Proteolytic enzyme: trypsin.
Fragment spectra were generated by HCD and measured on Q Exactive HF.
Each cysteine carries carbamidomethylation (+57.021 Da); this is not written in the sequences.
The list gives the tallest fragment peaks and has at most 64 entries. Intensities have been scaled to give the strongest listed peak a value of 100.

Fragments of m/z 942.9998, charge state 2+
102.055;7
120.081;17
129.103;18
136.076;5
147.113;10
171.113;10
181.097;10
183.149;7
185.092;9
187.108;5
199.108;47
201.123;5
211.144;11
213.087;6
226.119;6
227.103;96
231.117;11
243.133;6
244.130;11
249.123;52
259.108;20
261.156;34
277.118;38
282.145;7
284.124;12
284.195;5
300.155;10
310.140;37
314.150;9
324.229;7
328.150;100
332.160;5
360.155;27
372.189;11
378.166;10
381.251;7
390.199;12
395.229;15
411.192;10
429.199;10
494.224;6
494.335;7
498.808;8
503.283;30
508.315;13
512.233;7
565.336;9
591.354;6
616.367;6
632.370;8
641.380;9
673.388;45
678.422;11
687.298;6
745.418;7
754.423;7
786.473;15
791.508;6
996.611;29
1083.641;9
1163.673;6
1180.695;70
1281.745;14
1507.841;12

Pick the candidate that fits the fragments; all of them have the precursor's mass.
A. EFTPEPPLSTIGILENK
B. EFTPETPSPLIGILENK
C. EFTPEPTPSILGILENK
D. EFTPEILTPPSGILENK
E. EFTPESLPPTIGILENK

Answer: B
Tally of matched b and y ions: 13 for A, 17 for B, 14 for C, 12 for D and 13 for E.

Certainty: almost certain, 99%
Peak identities:
mz,ion
147.11,y1 +K
261.16,y2 +N
390.20,y3 +E
503.28,y4 +L
616.37,y5 +I
673.39,y6 +G
786.47,y7 +I
996.61,y9 +PL
498.81,y9(2+)
1083.64,y10 +S
1180.70,y11 +P
1281.75,y12 +T
641.38,y12(2+)
1507.84,y14 +PE
754.42,y14(2+)
277.12,b2 +EF
378.17,b3 +T
129.10,y1-H2O
244.13,y2-NH3
372.19,y3-H2O
1163.67,y11-NH3
632.37,y12-H2O(2+)
745.42,y14-H2O(2+)
259.11,b2-H2O
360.16,b3-H2O
687.30,b6-H2O
102.06,a1
249.12,a2
171.11,internal IG
181.10,internal TP-H2O
183.15,internal PL-CO
185.09,internal PS
199.11,internal TP
211.14,internal PL
227.10,internal PE
243.13,internal LE
282.15,internal PSP
284.20,internal LIG
310.14,internal TPE-H2O
324.23,internal PLI
328.15,internal TPE
381.25,internal PLIG
395.23,internal PSPL
429.20,internal TPET
494.34,internal PLIGI
508.32,internal PSPLI
512.23,internal PETPS
565.34,internal PSPLIG
120.08,imm F